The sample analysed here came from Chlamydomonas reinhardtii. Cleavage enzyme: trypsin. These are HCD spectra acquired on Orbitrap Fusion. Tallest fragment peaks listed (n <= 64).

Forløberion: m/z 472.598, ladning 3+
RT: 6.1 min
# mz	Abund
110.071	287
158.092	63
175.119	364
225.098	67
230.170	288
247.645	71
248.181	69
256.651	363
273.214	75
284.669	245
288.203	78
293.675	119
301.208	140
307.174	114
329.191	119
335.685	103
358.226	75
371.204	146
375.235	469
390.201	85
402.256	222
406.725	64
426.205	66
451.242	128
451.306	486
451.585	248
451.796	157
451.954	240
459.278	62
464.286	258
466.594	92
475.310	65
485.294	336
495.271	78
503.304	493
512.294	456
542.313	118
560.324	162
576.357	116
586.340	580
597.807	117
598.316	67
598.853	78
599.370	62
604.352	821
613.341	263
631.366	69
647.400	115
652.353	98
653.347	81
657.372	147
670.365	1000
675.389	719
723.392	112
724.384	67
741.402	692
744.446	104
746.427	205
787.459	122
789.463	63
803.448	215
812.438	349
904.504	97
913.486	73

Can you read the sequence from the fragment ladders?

Precursor m/z 472.598 at 3+ works out to 1414.772 Da neutral mass.

From the C-terminus, the y series, with water plus one proton (19.018) as its origin:
y1 175.119: +156.101 = R
y2 288.203: +113.084 = L/I
y3 375.235: +87.032 = S
y4 512.294: +137.059 = H
y5 613.341: +101.047 = T
y6 670.365: +57.024 = G
y7 741.402: +71.037 = A
y8 812.438: +71.036 = A
y9 913.486: +101.048 = T
From the final y ion to the full peptide (MH+): 502.29 = perhaps C(+57.02) + L/I, or S + W, after taking off the terminal +229.16 (order unknown)

The b ions, taken from the N-terminus, build up from a proton (1.007):
b1 301.208: +300.201 = A with the terminal +229.16
b2 402.256: +101.048 = T
b3 503.304: +101.048 = T
b4 604.352: +101.048 = T
b5 675.389: +71.037 = A
b6 746.427: +71.038 = A
b7 803.448: +57.021 = G
b8 904.504: +101.056 = T

The matched sequence, (+229.16)-ATTTAAGTHSIR, has a theoretical mass of 1414.773 Da. The masses do not tell L from I, so that choice is not read from the ladders.

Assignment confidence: 99%
Peak annotations: 175.119 is y1, 288.203 is y2, 375.235 is y3, 512.294 is y4, 256.651 is y4(2+), 613.341 is y5, 307.174 is y5(2+), 670.365 is y6, 335.685 is y6(2+), 741.402 is y7, 371.204 is y7(2+), 812.438 is y8, 406.725 is y8(2+), 913.486 is y9, 301.208 is b1, 402.256 is b2, 503.304 is b3, 604.352 is b4, 675.389 is b5, 746.427 is b6, 803.448 is b7, 904.504 is b8, 158.092 is y1-17, 495.271 is y4-17, 247.645 is y4-18(2+), 652.353 is y6-18, 723.392 is y7-18, 485.294 is b3-18, 586.340 is b4-18, 657.372 is b5-18, 273.214 is a1, 475.310 is a3, 576.357 is a4, 466.594 is precursor-18(3+), 225.098 is int. HS, 110.071 is imm(H), 230.170 is cleaved tag